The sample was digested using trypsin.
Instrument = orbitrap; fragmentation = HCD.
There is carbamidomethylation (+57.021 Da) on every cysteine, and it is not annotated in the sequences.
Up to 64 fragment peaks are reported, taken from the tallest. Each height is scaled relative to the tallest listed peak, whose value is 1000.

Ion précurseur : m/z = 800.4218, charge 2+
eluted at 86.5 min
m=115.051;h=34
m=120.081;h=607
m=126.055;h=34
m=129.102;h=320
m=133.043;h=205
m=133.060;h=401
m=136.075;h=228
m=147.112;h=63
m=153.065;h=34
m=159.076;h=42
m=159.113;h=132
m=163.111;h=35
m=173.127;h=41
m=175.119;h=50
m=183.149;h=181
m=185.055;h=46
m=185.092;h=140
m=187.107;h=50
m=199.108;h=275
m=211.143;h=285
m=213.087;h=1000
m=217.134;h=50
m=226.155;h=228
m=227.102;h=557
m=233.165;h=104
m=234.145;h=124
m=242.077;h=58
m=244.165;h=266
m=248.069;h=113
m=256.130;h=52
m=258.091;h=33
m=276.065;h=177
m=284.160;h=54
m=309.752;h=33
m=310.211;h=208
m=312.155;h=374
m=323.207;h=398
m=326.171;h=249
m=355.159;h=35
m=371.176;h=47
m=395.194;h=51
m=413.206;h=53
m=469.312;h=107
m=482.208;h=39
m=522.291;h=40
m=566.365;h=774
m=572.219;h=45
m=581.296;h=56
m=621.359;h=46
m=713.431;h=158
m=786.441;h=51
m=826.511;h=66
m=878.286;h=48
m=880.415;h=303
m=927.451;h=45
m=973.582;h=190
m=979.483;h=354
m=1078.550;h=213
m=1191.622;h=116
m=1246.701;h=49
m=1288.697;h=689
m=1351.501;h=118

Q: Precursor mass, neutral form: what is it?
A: With 1.00728 as the proton mass, (m/z − 1.00728) × 2 = 1598.829 Da.

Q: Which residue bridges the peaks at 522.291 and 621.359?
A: The gap amounts to 99.068; the matching residue is valine (V) at residue mass 99.068.

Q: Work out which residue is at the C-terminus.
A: Arginine, R.

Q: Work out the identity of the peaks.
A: 175.119 y(1) +R, 880.415 y(7), 979.483 y(8) +V, 1078.550 y(9) +V, 1288.697 y(11) +PL, 213.087 b(2) +PD, 312.155 b(3) +V, 522.291 b(5) +PL, 621.359 b(6) +V, 185.092 a(2), 284.160 a(3), 310.211 VPL internal, 120.081 F immonium

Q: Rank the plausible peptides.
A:
  PDVPLVVSEVNFER | 99%